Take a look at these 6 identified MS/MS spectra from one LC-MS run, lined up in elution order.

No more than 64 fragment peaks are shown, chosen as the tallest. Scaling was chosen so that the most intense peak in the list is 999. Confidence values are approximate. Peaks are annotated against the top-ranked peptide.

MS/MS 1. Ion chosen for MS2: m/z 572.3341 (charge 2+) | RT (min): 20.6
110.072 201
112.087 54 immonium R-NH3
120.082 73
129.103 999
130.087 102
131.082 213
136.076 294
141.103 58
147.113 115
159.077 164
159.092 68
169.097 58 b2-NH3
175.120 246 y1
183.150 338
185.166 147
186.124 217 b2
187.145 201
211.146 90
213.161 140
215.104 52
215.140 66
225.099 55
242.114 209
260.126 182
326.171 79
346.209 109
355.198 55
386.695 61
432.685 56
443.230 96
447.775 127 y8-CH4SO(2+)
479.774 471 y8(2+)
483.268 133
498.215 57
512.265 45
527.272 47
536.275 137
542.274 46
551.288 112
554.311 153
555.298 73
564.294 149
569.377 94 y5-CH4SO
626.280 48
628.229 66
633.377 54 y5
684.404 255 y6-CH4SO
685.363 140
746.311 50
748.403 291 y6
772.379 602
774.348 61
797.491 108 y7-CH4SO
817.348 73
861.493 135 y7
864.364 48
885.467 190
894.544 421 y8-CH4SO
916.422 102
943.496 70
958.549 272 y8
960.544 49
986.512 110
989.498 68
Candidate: GKPIDM[+15.9949]VIVR, confident, 99%
Theoretical neutral mass: 1142.6482 Da
Precursor mass error: +4.8 ppm
Matched intensity: 29%
Cleavages seen: 5 of 9
Observed mass: 1142.654 Da
Order not shown by the fragments: G1-K2, M6-V9

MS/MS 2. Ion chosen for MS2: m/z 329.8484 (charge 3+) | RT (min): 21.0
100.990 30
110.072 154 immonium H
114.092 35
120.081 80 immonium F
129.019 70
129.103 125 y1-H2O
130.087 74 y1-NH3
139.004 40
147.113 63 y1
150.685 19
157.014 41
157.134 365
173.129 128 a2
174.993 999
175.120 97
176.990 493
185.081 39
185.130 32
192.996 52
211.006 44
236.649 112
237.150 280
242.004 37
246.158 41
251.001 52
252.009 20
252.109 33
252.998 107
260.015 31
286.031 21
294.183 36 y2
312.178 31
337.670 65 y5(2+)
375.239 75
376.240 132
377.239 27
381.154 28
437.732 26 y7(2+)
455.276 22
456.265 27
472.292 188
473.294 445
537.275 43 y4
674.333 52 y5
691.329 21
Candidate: LSIHNEFK, probable, 90%
Theoretical neutral mass: 986.5185 Da
Precursor mass error: +4.9 ppm
Matched intensity: 17%
Cleavages seen: 5 of 7
Observed mass: 986.523 Da
Order not shown by the fragments: S2-I3, N5-E6

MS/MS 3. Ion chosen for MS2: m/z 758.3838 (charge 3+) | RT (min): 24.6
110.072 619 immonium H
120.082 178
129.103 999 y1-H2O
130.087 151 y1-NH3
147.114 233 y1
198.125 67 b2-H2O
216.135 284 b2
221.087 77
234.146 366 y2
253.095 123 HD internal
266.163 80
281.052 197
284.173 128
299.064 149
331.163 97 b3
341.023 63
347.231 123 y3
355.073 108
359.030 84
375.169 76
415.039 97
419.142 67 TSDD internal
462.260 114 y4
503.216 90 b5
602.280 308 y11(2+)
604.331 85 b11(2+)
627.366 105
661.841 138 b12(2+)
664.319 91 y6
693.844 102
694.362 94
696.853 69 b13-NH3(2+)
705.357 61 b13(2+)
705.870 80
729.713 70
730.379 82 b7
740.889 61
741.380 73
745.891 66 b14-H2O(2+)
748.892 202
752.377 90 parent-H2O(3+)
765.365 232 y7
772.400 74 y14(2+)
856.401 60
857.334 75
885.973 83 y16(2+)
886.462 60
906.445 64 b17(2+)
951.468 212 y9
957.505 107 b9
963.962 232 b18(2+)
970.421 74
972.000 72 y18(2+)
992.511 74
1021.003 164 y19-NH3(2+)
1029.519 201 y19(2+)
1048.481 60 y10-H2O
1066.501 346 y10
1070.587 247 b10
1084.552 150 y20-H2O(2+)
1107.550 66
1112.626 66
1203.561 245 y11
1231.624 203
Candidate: SKDGDKVNLLHDSVTSDDISK, confident, 99%
Theoretical neutral mass: 2272.1183 Da
Precursor mass error: +5.0 ppm
Matched intensity: 72%
Cleavages seen: 15 of 20
Observed mass: 2272.130 Da
Order not shown by the fragments: S1-K2, G4-D5, K6-V7, N8-L9, S16-D17

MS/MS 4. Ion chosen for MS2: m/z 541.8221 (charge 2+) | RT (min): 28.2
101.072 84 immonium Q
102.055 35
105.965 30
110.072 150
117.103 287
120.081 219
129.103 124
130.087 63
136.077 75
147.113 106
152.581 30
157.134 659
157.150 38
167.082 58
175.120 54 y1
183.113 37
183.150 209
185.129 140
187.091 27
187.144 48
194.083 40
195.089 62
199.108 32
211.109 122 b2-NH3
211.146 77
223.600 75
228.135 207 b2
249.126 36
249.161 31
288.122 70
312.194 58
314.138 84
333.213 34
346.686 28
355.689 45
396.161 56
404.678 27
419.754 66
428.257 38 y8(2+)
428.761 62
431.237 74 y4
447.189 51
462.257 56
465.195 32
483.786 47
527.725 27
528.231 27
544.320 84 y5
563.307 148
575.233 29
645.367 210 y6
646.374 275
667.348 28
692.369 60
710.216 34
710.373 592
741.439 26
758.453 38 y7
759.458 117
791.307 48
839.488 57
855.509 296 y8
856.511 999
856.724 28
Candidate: VQPLTIGQAR, confident, 99%
Theoretical neutral mass: 1081.6244 Da
Precursor mass error: +4.8 ppm
Matched intensity: 17%
Cleavages seen: 6 of 9
Observed mass: 1081.630 Da
Order not shown by the fragments: V1-Q2, G7-A9

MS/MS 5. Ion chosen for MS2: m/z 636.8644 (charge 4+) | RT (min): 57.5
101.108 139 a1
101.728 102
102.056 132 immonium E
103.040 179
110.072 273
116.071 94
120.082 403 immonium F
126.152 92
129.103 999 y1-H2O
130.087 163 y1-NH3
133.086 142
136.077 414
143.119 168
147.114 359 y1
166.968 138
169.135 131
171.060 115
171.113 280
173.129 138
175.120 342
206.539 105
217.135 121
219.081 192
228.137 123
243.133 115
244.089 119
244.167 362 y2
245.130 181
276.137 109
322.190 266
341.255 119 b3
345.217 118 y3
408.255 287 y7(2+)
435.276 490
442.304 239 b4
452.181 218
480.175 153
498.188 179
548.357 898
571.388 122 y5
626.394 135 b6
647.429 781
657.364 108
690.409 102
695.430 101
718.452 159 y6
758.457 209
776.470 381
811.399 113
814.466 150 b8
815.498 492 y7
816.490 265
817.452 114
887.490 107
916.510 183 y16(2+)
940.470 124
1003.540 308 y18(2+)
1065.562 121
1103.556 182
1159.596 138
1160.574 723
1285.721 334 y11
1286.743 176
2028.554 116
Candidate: KVITPSSTVAM[+15.9949]KPMELPFIITPK, probable, 85%; else KVITPSSTVAMKPM[+15.9949]ELPFIITPK, unlikely, 10%
Theoretical neutral mass: 2543.4107 Da
Precursor mass error: +7.0 ppm
Matched intensity: 35%
Cleavages seen: 13 of 22
Observed mass: 2543.428 Da
Order not shown by the fragments: K1-I3, V9-K12, P13-L16

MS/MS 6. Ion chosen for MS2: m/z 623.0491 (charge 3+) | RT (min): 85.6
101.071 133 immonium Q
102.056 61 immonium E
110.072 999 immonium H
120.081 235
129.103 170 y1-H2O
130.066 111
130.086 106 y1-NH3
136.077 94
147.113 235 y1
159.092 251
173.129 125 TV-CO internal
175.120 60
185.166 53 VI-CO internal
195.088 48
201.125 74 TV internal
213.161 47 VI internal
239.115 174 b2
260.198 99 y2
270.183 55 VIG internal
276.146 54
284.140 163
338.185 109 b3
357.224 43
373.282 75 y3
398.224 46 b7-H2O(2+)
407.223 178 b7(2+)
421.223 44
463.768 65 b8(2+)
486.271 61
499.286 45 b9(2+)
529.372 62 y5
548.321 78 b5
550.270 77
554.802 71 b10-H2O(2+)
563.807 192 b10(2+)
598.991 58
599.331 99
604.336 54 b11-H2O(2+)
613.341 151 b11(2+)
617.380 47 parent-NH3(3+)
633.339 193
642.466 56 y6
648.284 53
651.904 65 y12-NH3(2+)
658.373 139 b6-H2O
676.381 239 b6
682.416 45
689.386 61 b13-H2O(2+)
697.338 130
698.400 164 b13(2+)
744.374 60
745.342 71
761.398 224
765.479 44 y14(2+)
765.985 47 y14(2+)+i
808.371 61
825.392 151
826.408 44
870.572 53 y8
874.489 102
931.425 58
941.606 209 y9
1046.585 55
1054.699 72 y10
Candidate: HTVPIQHLAEVIGVLLK, confident, 99%
Theoretical neutral mass: 1866.1091 Da
Precursor mass error: +8.8 ppm
Matched intensity: 64%
Cleavages seen: 14 of 16
Observed mass: 1866.125 Da
Order not shown by the fragments: H1-T2, P4-I5

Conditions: Biological source: Saccharomyces cerevisiae. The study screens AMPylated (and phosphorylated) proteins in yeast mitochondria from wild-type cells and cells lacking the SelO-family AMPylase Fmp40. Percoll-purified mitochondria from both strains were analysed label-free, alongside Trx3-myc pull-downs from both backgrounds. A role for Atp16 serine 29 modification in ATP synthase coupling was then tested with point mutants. Experimental condition: material: mitochondria; genotype: fmp40 deletion; method: Orbitrap Exploris 480, DDA positive mode. Protease for the digest: trypsin. Peptide fragmentation: HCD.